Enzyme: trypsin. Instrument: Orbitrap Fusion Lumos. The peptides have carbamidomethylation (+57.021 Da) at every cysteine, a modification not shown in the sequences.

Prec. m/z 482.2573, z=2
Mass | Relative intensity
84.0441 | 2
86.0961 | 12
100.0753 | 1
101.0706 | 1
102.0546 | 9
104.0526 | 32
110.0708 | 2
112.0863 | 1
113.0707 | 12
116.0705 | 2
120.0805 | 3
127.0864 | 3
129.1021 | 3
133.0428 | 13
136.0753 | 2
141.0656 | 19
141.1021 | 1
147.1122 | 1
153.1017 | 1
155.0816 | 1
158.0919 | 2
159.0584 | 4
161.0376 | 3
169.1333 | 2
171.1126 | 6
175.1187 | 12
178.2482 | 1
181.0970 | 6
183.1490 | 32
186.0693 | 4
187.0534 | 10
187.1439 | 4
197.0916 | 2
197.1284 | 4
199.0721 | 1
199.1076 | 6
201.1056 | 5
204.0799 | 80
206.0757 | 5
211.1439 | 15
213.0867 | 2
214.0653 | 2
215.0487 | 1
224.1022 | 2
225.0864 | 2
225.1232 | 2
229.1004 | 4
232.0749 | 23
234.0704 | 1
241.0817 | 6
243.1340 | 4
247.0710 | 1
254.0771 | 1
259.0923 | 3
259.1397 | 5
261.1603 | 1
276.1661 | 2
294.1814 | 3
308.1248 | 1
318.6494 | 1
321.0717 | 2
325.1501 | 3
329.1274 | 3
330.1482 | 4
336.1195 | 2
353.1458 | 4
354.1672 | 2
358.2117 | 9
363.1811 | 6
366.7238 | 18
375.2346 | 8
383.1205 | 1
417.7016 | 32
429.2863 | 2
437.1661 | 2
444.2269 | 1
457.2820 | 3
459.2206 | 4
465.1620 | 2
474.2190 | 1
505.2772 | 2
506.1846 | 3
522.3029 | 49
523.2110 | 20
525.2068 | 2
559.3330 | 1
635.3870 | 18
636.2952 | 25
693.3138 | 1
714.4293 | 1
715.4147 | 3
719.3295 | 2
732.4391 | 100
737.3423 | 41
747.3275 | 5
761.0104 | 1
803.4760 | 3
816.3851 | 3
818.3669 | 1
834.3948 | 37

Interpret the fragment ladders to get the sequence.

The uncharged mass of the precursor at m/z 482.2573 (2+) is 962.500 Da.

y ions in order from the C-terminus, measured from water plus a proton (19.018):
y1 175.1187: +156.1009 = R
y2 276.1661: +101.0474 = T
y3 375.2346: +99.0685 = V
y4 522.3029: +147.0683 = F
y5 635.3870: +113.0841 = L/I
y6 732.4391: +97.0521 = P
y7 803.4760: +71.0369 = A
Step from the final y ion to the whole peptide (MH+): 160.03 = C(+57.02)

b series, read from the N-terminus, beginning at a proton (1.007):
b2 232.0749: +231.0676 = a gap that may be A + C(+57.02) (this step gives no order)
b3 329.1274: +97.0525 = P

Matched to CAPIFVTR, 962.501 Da calc. These steps cannot tell L from I.

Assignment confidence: 99%
Peak labels: L/I immonium 86.0961, R-NH3 immonium 112.0863, F immonium 120.0805, a1 133.0428, y1-NH3 158.0919, y1 175.1187, int. PI-CO 183.1490, a2 204.0799, int. PI 211.1439, b2-H2O 214.0653, b2 232.0749, y2-NH3 259.1397, int. IF 261.1603, y2 276.1661, b3 329.1274, y3-NH3 358.2117, y6++ 366.7238, y3 375.2346, int. PIFV 457.2820, y4-NH3 505.2772, y4 522.3029, y5 635.3870, y6-H2O 714.4293, y6-NH3 715.4147, y6 732.4391, y7 803.4760
Looks chimeric with: MPTLCGMR (2+, m/z 483.22): b2 229.1004, b3 330.1482, y3 363.1811, y4 523.2110, y5 636.2952, y6 737.3423, y7 834.3948